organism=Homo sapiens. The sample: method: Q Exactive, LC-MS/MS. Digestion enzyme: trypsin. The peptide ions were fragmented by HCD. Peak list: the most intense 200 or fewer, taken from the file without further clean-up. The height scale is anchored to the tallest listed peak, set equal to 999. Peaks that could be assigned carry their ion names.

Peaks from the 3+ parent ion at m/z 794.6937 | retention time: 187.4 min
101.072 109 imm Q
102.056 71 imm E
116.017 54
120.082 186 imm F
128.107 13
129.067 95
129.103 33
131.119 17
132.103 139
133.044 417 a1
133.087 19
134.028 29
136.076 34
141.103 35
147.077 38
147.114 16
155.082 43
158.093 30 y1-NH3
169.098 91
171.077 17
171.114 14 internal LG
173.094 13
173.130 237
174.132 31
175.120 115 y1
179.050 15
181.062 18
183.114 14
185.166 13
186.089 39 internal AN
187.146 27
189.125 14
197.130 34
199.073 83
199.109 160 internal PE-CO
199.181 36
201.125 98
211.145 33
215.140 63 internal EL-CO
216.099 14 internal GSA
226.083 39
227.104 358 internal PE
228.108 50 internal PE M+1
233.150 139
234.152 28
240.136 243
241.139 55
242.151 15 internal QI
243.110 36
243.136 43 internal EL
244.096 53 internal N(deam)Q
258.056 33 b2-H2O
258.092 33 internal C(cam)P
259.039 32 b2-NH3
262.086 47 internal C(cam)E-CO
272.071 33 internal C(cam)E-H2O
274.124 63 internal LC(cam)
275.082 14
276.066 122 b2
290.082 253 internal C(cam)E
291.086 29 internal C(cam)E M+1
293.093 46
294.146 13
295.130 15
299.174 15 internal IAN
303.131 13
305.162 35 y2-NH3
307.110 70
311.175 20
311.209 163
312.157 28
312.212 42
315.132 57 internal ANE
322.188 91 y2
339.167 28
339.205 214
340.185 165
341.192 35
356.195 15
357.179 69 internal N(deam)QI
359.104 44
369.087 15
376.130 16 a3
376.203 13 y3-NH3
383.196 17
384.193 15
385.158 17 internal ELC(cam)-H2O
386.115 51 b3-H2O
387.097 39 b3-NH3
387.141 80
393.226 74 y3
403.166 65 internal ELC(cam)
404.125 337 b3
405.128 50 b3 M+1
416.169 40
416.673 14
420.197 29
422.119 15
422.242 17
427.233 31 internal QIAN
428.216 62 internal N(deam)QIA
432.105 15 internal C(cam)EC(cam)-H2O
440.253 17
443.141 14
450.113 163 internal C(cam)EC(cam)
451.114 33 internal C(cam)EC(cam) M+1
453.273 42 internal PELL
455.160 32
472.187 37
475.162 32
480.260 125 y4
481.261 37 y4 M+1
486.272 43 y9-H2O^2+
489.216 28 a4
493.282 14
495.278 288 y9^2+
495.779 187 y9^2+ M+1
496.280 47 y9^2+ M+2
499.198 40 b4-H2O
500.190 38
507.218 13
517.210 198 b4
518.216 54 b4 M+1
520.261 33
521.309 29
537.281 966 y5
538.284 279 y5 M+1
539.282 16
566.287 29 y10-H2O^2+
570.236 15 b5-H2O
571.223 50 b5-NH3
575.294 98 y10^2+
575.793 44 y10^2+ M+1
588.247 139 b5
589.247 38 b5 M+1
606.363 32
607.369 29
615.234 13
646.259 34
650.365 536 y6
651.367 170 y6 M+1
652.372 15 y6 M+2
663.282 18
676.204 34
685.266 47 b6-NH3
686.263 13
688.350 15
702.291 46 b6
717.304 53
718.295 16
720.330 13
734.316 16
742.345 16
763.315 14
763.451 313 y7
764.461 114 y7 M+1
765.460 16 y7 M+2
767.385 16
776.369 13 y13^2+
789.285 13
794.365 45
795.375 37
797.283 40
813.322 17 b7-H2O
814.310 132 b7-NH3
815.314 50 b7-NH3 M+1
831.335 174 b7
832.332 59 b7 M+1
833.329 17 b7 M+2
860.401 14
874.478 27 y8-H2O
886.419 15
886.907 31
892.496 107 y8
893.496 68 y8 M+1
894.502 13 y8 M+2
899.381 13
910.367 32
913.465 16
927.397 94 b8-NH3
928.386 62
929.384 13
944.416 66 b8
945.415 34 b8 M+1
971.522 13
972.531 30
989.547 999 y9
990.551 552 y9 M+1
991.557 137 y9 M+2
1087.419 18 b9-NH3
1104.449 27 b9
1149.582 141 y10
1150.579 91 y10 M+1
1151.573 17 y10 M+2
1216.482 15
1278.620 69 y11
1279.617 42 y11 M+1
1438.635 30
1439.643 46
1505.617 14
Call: C(cam)N(deam)QIANELC(cam)EC(cam)PELLGSAFR
Chance of being right: 98%
Modifications: carbamidomethylation on C1, deamidation on N2, carbamidomethylation on C9 and carbamidomethylation on C11 | Molecular formula: C98H156N28O35S3 | Monoisotopic mass: 2381.0450 Da | Bonds covered: 18 of 19 | Order not fixed by the main ion series: C1-N2